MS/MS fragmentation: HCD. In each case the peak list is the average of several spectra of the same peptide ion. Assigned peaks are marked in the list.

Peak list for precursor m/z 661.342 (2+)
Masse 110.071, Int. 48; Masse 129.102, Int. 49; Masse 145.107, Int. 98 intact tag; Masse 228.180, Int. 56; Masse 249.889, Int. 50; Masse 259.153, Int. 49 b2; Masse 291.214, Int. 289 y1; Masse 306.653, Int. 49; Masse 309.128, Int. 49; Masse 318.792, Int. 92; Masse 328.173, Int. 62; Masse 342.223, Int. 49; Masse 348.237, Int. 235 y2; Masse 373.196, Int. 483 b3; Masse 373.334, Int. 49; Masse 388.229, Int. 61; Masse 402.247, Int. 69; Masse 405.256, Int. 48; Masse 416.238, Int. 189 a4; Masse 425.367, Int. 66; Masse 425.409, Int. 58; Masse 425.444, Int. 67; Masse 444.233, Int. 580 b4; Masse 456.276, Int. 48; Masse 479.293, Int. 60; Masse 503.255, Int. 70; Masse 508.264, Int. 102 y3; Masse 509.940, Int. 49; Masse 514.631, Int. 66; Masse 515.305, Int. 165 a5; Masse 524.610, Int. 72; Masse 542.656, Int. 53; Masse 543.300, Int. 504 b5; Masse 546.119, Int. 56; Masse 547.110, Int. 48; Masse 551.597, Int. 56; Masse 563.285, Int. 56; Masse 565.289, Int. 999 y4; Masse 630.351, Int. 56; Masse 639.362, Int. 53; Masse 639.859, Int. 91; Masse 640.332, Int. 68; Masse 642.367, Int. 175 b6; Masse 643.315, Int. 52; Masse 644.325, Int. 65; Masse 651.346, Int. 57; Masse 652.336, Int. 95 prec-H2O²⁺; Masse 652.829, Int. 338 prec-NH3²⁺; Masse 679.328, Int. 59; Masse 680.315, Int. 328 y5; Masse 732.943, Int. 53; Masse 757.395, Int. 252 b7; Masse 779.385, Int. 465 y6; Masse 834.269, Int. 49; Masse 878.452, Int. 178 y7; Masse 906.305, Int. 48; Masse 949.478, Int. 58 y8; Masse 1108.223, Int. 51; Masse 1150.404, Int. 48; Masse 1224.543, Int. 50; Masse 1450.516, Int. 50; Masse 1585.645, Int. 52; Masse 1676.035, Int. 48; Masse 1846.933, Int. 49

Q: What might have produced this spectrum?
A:
1. [+144.1021]-GGNAVVDGC[+57.0215]GK[+144.1021] 99%